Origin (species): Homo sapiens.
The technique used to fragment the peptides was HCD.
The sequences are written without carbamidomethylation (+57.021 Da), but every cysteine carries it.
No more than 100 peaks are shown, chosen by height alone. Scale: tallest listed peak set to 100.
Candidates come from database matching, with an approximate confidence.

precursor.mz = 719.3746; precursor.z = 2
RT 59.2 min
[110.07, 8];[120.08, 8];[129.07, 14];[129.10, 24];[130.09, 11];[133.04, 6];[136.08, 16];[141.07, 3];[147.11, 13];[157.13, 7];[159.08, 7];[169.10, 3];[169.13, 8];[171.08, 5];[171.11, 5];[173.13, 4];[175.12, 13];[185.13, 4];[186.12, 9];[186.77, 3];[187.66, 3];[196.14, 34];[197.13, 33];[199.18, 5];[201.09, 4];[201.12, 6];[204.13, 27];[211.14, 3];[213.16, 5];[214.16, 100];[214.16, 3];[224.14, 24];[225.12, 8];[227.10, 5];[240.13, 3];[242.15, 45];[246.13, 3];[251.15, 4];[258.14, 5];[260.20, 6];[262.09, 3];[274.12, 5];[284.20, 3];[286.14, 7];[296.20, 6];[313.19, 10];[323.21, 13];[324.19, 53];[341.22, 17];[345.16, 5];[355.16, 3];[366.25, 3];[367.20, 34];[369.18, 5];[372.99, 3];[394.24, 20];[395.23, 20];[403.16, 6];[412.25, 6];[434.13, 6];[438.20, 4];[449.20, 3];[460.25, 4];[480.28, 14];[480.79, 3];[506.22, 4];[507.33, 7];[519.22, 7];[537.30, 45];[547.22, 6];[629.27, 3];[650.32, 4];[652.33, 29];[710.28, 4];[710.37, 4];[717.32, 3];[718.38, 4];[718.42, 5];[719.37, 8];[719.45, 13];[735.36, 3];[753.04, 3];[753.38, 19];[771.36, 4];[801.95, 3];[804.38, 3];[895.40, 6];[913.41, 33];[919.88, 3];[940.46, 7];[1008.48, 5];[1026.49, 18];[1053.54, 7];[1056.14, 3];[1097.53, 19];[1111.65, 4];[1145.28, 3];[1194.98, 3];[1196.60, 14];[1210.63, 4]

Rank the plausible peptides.
QIVAICTN[Deamidated]GLYGK (very strong, 99%)

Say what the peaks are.
129.10 (y1-H2O+) | 130.09 (y1-NH3+) | 133.04 (Imm-C(cam)) | 136.08 (Imm-Y) | 147.11 (y1+) | 157.13 (AI-CO internal) | 171.11 (VA internal) | 185.13 (AI internal) | 186.12 (y2-H2O+) | 204.13 (y2+) | 213.16 (IV internal) | 214.16 (a2+) | 224.14 (b2-H2O+) | 225.12 (b2-NH3+) | 242.15 (b2+) | 246.13 (IC-CO internal) | 262.09 (CT internal) | 274.12 (IC internal) | 284.20 (IVA internal) | 286.14 (N[Deamidated]GL internal) | 323.21 (b3-H2O+) | 324.19 (b3-NH3+) | 341.22 (b3+) | 345.16 (AIC internal) | 367.20 (y3+) | 394.24 (b4-H2O+) | 395.23 (b4-NH3+) | 412.25 (b4+) | 434.13 (CTN[Deamidated]G internal) | 449.20 (N[Deamidated]GLY internal) | 480.28 (y4+) | 507.33 (b5-H2O+) | 537.30 (y5+) | 652.33 (y6+) | 710.37 (prec-H2O++) | 719.37 (prec++) | 753.38 (y7+) | 895.40 (y8-H2O+) | 913.41 (y8+) | 940.46 (b9-H2O+) | 1008.48 (y9-H2O+) | 1026.49 (y9+) | 1053.54 (b10-H2O+) | 1097.53 (y10+) | 1196.60 (y11+)